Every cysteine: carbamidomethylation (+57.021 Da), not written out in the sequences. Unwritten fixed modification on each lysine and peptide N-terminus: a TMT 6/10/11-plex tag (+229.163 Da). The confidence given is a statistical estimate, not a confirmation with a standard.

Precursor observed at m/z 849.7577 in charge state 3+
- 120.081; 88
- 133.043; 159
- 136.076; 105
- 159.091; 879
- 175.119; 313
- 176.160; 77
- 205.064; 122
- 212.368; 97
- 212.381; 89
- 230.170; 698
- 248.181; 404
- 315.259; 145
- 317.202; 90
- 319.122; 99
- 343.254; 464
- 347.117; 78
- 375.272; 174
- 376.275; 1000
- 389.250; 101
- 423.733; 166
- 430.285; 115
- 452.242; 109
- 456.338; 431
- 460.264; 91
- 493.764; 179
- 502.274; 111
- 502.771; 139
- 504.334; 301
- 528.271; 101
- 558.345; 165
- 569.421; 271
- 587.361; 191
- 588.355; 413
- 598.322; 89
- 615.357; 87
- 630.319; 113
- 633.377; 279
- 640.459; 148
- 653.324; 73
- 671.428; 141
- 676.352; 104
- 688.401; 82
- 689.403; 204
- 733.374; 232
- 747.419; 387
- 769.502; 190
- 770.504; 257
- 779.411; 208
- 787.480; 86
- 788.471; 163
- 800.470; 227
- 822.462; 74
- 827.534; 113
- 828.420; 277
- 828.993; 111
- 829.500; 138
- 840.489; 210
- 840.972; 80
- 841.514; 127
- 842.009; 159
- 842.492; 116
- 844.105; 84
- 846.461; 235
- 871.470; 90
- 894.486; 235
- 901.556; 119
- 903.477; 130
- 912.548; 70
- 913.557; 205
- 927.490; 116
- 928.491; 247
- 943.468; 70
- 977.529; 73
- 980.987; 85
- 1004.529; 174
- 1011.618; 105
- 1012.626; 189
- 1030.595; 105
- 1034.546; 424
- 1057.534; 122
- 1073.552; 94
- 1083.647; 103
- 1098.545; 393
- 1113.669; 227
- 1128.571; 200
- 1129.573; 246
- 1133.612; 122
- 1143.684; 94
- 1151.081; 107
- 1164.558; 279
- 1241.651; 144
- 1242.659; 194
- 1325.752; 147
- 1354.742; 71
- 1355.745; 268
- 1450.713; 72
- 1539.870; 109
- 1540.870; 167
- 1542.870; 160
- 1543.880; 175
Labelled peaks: y1 +K at 376.275, y2 +Q at 504.334, y3 +E at 633.377, y4 +N at 747.419, y5 +F at 894.486, y7 +GM(ox) at 1098.545, b4 at 676.352, b5 +G at 733.374, b6 +L at 846.461, b7 +G at 903.477, b8 +T at 1004.529, b9 +C at 1164.558, y6-CH4SO at 977.529, y7-CH4SO at 1034.546, y8-CH4SO at 1133.612, precursor-CH4SO(3+) at 828.420, immonium F at 120.081, immonium C(cam) at 133.043, immonium W at 159.091, intact tag at 230.170
Leading candidate: AVEM(ox)GLGTCWVGM(ox)FNEQK (0.99)
Molecular formula: C105[13C]8H177N25[15N]2O33S3
Mass error: +5.5 ppm
Bonds covered: 12 of 17
Source protein: Nitroreductase domain-containing protein (DQK91_16410, A0A6P1ZDI9)
Residues: 151-168
Organism: Oceanidesulfovibrio marinus
Residues the ladder does not order: A1-M4, W10-V11, G12-M13
Likely interfering peptide: LLLAEGPSAPEITR (2+, m/z 848.50): y1 at 175.119, y3 at 389.250, b2 at 456.338, b3 at 569.421, b4 at 640.459, b5 at 769.502, y9 at 927.490

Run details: Derived from Oceanidesulfovibrio marinus. Sample conditions: run type: fraction series; strain: CS1; material: cells. Peptides were produced with trypsin as the protease. Data were collected with HCD fragmentation on Q Exactive Plus.